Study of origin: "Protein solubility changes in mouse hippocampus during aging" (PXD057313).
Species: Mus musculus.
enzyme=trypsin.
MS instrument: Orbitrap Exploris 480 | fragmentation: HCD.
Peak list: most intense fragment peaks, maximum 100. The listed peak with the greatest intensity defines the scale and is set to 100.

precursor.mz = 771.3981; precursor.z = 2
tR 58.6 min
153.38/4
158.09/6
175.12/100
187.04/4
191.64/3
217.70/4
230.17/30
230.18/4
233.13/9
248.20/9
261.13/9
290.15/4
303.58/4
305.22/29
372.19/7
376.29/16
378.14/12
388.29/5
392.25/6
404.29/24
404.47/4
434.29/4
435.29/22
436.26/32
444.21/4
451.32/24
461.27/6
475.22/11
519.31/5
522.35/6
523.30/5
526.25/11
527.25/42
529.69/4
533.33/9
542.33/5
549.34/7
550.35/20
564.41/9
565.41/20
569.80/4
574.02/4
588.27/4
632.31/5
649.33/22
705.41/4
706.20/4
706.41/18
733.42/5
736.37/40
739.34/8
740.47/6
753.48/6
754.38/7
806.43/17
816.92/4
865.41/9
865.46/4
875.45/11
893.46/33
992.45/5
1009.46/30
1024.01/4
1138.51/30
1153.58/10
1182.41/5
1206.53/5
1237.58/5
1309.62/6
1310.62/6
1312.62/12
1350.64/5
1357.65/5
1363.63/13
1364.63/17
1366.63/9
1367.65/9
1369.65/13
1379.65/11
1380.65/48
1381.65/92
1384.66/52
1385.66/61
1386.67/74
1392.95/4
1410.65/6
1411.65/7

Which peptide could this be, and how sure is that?
(+304.21)-VEGSESPYVDR
Match probability: 0.99

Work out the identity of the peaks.
* 158.09 = y1-17
* 175.12 = y1
* 290.15 = y2
* 305.22 = intact tag
* 372.19 = y3-17
* 376.29 = a1
* 404.29 = b1
* 475.22 = internal PYVD
* 533.33 = b2
* 632.31 = y5-17
* 649.33 = y5
* 736.37 = y6
* 806.43 = b5
* 865.41 = y7
* 865.46 = a6
* 875.45 = b6-18
* 893.46 = b6
* 1009.46 = y9
* 1138.51 = y10
* 1153.58 = b8

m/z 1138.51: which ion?
Peak m/z 1138.51 -> y10: the last 10 residues (EGSESPYVDR), charge 1+.

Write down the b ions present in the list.
b1, b2, b5, b6 and b8.